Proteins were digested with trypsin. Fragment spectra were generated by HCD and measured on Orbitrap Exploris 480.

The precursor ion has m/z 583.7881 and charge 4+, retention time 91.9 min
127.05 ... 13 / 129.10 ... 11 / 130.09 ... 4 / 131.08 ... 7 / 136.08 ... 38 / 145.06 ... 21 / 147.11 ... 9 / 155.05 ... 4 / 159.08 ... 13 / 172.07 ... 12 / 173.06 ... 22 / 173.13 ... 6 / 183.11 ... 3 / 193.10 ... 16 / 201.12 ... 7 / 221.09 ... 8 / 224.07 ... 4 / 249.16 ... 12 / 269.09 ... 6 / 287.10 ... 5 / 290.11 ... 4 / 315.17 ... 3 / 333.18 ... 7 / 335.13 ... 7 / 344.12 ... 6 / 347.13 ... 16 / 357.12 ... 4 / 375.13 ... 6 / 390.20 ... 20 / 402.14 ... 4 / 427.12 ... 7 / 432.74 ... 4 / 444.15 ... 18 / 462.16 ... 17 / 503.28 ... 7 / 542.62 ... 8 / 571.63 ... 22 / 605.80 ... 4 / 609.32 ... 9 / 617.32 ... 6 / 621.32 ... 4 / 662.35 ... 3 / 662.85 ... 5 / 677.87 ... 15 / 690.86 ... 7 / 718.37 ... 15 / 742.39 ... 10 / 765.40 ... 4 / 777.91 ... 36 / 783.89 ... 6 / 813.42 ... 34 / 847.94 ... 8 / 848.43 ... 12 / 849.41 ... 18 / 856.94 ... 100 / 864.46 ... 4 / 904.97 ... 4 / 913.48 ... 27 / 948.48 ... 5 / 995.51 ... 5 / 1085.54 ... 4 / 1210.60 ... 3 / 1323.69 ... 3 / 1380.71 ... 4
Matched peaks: 129.10 = y1-H2O, 130.09 = y1-NH3, 131.08 = internal SA-CO, 136.08 = Imm-Y, 145.06 = a2, 147.11 = y1, 155.05 = b2-H2O, 159.08 = internal SA, 172.07 = internal GN, 173.06 = b2, 173.13 = internal IS-CO, 183.11 = internal IS-H2O, 193.10 = internal GY-CO, 201.12 = internal IS, 221.09 = internal GY, 269.09 = b3-H2O, 287.10 = b3, 315.17 = y2-H2O, 333.18 = y2, 335.13 = internal NGY, 344.12 = b4, 390.20 = y3, 503.28 = y4, 542.62 = y14^3+, 571.63 = y15^3+, 609.32 = y16^3+, 617.32 = y5, 621.32 = y10^2+, 677.87 = y11^2+, 718.37 = y6, 742.39 = y12^2+, 777.91 = y13^2+, 813.42 = y14^2+, 847.94 = y15-H2O^2+, 848.43 = y15-NH3^2+, 849.41 = y7, 856.94 = y15^2+, 904.97 = y16-NH3^2+, 913.48 = y16^2+, 948.48 = y8, 1085.54 = y9
ID: DGNGYISAAELRHVMTNLGE[Carbamidomethyl]K
Chance of being right: 0.90
PTMs: carbamidomethylation on E20
Calculated mass: 2331.1277 Da
Mass error: -1.9 ppm
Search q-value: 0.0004
Neutral mass: 2331.123 Da